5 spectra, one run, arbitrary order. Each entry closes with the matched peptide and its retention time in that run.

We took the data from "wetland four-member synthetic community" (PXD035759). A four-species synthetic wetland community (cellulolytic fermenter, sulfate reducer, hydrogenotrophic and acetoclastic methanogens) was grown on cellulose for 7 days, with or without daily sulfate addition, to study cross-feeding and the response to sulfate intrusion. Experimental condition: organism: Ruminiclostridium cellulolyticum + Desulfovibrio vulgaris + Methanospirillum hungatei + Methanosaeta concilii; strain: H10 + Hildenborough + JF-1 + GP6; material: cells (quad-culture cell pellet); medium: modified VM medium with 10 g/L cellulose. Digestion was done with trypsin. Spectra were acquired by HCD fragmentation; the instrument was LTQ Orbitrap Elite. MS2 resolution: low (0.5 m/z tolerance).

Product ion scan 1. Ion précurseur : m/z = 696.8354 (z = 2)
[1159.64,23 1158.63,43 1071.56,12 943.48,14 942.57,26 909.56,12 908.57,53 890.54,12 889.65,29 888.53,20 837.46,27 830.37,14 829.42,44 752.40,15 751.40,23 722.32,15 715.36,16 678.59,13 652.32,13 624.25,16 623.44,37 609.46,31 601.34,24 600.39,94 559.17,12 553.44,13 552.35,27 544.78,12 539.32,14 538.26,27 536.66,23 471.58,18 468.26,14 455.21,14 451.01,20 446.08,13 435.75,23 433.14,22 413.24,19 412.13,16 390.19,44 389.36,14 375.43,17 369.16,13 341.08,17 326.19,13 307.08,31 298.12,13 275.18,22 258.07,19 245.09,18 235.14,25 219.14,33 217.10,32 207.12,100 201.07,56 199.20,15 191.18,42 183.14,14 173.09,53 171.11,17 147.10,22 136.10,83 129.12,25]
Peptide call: AYSELNDPIDQK (confidence 0.99)
Matched peaks:
ion	m/z
y(1)-H2O+	129.12
imm. Y	136.10
y(1)+	147.10
a(2)+	207.12
b(2)-H2O+	217.10
b(2)+	235.14
y(2)+	275.18
y(3)+	390.19
b(4)-H2O+	433.14
y(5)+	600.39
y(5)+ isotope	601.34
y(6)+	715.36
y(7)+	829.42
y(7)+ isotope	830.37
y(8)+	942.57
y(8)+ isotope	943.48
y(9)+	1071.56
y(10)+	1158.63
y(10)+ isotope	1159.64
tR = 25.7 min

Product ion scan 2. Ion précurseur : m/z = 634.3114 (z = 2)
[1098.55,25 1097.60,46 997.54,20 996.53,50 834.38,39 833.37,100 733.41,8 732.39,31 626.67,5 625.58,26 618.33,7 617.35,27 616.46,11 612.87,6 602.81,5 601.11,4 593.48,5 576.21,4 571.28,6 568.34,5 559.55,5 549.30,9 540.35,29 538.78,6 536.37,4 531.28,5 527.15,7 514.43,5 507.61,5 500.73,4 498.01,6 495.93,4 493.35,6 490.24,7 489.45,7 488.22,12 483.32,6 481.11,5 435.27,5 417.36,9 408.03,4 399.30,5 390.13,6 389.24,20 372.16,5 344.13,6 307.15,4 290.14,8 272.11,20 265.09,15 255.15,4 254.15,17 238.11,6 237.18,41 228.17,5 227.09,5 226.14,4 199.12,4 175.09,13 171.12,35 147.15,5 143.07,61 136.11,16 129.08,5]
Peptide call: GITYTDEVVDR (confidence 0.99)
Matched peaks:
ion	m/z
imm. Y	136.11
a(2)+	143.07
b(2)+	171.12
y(1)+	175.09
b(3)-H2O+	254.15
b(3)+ or y(2)-H2O+	272.11
y(2)+	290.14
y(3)-NH3+	372.16
y(3)+	389.24
y(3)+ isotope	390.13
y(7)++ or b(4)-H2O+	417.36
b(4)+	435.27
y(4)+	488.22
b(5)+	536.37
y(9)-H2O++	540.35
y(9)++	549.30
y(5)+	617.35
y(5)+ isotope	618.33
prec-H2O++	625.58
y(6)+	732.39
y(6)+ isotope	733.41
y(7)+	833.37
y(7)+ isotope	834.38
y(8)+	996.53
y(8)+ isotope	997.54
y(9)+	1097.60
y(9)+ isotope	1098.55
tR = 25.1 min

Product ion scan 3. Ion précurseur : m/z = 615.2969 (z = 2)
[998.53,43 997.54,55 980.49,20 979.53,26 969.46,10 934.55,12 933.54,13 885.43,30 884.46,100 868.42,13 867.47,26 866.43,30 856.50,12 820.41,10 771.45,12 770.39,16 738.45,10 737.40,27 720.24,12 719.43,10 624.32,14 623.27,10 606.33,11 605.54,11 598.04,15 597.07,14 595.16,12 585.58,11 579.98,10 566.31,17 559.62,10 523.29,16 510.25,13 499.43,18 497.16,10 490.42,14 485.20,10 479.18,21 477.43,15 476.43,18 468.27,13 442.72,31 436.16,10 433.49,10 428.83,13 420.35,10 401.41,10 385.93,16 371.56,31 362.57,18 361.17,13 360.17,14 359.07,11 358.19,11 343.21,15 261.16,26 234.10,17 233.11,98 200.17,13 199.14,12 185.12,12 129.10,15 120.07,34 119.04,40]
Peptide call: IFTGM(+15.99)GFNIVD (confidence 0.99)
Matched peaks:
ion	m/z
imm. F	120.07
y(2)+	233.11
b(2)+	261.16
b(5)+	566.31
b(6)+	623.27
b(7)+	770.39
b(8)-H2O+	866.43
y(8)+	868.42
b(8)+	884.46
b(8)+ isotope	885.43
y(9)+	969.46
b(9)-H2O+	979.53
b(9)+	997.54
b(9)+ isotope	998.53
tR = 48.2 min

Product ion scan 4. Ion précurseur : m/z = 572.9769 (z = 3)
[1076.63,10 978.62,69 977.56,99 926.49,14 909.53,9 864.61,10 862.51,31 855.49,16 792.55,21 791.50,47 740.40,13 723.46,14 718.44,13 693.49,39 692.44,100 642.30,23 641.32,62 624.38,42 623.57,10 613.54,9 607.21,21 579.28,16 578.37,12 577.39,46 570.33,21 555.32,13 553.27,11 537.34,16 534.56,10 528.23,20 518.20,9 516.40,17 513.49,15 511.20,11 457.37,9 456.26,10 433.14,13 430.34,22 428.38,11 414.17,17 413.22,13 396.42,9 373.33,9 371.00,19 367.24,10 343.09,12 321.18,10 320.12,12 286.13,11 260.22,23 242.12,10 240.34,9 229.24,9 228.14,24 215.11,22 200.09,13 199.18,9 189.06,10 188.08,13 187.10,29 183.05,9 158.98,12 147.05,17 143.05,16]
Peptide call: LNLDNAVDAVDFGILK (confidence 0.99)
Matched peaks:
ion	m/z
y(1)+	147.05
a(2)+	200.09
b(2)+	228.14
y(2)+	260.22
y(3)+	373.33
y(7)++	396.42
b(8)++	428.38
y(4)+	430.34
b(4)+	456.26
b(10)++	513.49
b(5)-NH3+	553.27
b(5)+	570.33
y(5)+	577.39
y(5)+ isotope	578.37
b(6)-NH3+	624.38
b(6)+	641.32
b(6)+ isotope	642.30
y(6)+	692.44
y(6)+ isotope	693.49
b(7)+	740.40
y(7)+	791.50
y(7)+ isotope	792.55
b(8)+	855.49
y(8)+	862.51
b(9)+	926.49
y(9)+	977.56
y(9)+ isotope	978.62
y(10)+	1076.63
tR = 51.7 min

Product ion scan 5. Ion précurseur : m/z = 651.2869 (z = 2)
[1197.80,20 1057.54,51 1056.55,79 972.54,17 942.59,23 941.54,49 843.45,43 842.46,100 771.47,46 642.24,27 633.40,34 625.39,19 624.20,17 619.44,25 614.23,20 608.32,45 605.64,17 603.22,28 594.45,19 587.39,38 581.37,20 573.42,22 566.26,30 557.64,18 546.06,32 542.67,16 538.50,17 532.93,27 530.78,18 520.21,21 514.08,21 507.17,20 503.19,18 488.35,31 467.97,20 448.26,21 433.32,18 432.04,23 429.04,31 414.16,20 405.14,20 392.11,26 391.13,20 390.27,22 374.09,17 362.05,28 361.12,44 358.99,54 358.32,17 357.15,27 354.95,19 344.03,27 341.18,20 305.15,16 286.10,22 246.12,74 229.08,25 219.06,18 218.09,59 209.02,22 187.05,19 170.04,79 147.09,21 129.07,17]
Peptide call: NMDVAYTDSTGK (confidence 0.99)
Matched peaks:
ion	m/z
y(1)-H2O+	129.07
y(1)+	147.09
a(2)+	218.09
b(2)-NH3+	229.08
b(2)+	246.12
y(3)+	305.15
b(3)+	361.12
y(4)+	392.11
a(5)+	503.19
y(5)+	507.17
y(11)++	594.45
y(6)+	608.32
prec-H2O++	642.24
y(7)+	771.47
y(8)+	842.46
y(8)+ isotope	843.45
y(9)+	941.54
y(9)+ isotope	942.59
y(10)+	1056.55
y(10)+ isotope	1057.54
tR = 17.7 min